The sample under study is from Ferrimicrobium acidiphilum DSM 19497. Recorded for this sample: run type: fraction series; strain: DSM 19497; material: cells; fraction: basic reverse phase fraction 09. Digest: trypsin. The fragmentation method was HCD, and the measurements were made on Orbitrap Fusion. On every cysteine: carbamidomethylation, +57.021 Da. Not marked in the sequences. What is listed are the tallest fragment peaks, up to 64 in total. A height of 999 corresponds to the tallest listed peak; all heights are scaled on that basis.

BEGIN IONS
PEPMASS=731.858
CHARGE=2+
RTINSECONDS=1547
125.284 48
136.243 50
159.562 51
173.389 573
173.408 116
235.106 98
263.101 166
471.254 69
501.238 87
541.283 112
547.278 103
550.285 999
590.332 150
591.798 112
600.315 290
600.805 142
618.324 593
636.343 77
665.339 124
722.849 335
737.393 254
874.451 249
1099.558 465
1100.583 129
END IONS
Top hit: DFTPQHTASFVGR - 90%
Mods: none
Matched intensity: 58%
Bond coverage: 5 of 12
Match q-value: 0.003
Protein's organism: Ferrimicrobium acidiphilum
Precursor neutral mass: 1461.701 Da
What each peak is:
y10++	550.285
y10	1099.558
p-H2O++	722.849
y7	737.393
y8	874.451
b2	263.101
y11++	600.805
y12-H2O++	665.339
y11-H2O++	591.798
y10-H2O++	541.283
a2	235.106
y6	636.343